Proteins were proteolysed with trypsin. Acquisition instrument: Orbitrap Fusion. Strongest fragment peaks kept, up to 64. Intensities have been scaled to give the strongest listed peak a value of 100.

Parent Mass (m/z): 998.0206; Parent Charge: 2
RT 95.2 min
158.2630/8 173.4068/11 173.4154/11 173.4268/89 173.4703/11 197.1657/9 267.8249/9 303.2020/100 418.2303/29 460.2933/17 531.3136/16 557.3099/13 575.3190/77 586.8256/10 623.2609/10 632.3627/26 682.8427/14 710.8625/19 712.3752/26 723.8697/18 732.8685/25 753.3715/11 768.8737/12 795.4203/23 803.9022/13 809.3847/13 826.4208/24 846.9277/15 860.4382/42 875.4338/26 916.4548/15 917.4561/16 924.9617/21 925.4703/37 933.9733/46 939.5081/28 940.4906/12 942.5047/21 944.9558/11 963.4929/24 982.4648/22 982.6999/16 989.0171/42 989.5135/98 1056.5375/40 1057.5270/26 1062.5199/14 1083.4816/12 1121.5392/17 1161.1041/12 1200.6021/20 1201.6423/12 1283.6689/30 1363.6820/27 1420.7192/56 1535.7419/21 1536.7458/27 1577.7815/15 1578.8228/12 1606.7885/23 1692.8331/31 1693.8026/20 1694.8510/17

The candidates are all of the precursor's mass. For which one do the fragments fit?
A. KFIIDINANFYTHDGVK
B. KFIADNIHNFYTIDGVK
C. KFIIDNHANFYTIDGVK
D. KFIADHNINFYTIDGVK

Option D. Ion types: b and y; matched: 11 for A, 25 for B, 20 for C and 27 for D.

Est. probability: 0.99
Peaks accounted for: {"y3": 303.2020, "prec-NH3++": 989.5135, "b5": 575.3190, "y12": 1420.7192, "y16++": 933.9733, "prec-H2O++": 989.0171, "y15++": 860.4382, "y9": 1056.5375, "y8-NH3": 925.4703, "b14": 1692.8331, "y11": 1283.6689, "y4": 418.2303, "b8": 939.5081, "y13 isotope": 1536.7458, "b11": 1363.6820, "b15++": 875.4338, "y6": 632.3627, "b6": 712.3752, "b12++": 732.8685, "b7": 826.4208, "y14": 1606.7885, "y7": 795.4203, "y13": 1535.7419, "b16++": 924.9617, "y8": 942.5047, "b10": 1200.6021, "y12++": 710.8625, "b12-H2O++": 723.8697, "b4": 460.2933, "y5": 531.3136, "b14++": 846.9277, "b16-NH3++": 916.4548, "b5-H2O": 557.3099, "b7-NH3": 809.3847, "y14++": 803.9022}